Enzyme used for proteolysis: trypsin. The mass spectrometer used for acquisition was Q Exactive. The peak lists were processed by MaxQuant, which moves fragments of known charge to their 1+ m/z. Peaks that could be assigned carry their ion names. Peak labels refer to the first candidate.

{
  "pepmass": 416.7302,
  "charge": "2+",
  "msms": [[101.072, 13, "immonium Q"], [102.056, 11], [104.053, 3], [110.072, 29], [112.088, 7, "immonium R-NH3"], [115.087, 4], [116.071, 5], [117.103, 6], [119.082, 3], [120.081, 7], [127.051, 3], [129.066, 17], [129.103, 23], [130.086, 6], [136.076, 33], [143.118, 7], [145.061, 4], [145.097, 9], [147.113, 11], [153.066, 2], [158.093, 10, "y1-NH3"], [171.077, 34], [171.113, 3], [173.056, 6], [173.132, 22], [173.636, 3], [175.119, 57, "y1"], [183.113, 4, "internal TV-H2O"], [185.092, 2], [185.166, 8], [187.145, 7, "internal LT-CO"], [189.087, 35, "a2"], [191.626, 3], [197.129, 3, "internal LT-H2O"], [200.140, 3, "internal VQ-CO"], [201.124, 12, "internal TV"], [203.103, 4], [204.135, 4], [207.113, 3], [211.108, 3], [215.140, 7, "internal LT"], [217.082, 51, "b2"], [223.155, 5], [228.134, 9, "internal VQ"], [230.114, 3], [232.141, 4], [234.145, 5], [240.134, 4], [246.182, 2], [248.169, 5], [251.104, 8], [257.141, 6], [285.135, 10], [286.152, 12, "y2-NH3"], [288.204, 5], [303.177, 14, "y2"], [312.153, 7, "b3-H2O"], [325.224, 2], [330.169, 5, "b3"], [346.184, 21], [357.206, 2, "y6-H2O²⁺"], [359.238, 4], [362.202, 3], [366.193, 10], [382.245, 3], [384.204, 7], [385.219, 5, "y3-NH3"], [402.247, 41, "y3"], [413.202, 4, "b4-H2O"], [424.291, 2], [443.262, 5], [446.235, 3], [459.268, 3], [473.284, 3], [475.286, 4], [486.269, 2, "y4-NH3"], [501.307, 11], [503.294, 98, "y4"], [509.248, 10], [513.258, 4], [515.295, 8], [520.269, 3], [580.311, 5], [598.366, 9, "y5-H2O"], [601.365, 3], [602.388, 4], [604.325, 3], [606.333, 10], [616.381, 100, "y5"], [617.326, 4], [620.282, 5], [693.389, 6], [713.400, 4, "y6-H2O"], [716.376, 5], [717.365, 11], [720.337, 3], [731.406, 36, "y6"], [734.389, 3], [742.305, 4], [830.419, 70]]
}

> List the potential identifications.
TDLTVQR
Probability correct: 0.99
Other candidates: none

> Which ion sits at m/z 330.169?
The signal at m/z 330.169 is annotated b3: the first 3 residues (TDL), charge 1+.

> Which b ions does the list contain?
b2 and b3.